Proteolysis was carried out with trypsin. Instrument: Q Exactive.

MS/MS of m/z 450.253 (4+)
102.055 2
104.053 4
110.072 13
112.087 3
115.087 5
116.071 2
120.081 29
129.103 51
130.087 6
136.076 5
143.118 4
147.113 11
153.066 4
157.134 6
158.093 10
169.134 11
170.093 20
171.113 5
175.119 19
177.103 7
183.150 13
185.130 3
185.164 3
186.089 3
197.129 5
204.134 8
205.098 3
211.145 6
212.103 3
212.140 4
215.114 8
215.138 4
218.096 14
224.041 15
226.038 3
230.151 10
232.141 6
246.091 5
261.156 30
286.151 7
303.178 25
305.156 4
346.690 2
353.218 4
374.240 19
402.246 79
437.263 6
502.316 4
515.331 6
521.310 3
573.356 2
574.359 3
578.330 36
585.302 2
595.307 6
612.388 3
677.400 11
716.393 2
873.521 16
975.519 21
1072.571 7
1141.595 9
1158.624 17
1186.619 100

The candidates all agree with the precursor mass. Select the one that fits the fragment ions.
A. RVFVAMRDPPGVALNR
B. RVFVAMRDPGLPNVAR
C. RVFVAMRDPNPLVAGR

(C)

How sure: 99%
Ions assigned: 175.119 y(1), 232.141 y(2), 303.178 y(3), 402.246 y(4), 515.331 y(5), 612.388 y(6), 502.316 b(4), 573.356 b(5), 975.519 b(8), 1072.571 b(9), 1186.619 b(10), 158.093 y(1)-NH3, 215.114 y(2)-NH3, 286.151 y(3)-NH3, 585.302 b(10)-NH3(2+), 1158.624 a(10), 143.118 internal VA-CO, 171.113 internal VA, 183.150 internal PL-CO, 211.145 internal PL, 212.103 internal PN, 521.310 internal PNPLV, 104.053 imm. M, 112.087 imm. R-NH3, 120.081 imm. F